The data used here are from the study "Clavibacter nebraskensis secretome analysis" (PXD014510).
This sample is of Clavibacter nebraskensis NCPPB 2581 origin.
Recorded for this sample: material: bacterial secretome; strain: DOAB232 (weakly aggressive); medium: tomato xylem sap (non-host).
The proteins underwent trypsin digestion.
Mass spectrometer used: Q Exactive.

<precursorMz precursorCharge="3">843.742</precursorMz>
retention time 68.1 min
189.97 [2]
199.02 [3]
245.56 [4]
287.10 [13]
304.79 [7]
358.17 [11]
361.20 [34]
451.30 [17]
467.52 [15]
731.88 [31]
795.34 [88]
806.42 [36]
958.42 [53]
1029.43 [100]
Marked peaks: y2 +WR (361.20) | y6 (795.34) | y7 +Y (958.42) | y8 +A (1029.43) | b3 +NGD (287.10)
Putative IDs:
1) NGDVPVFPTTPYVLAYGFDDWR	0.60
2) other	0.40
Precursor neutral mass: 2528.204 Da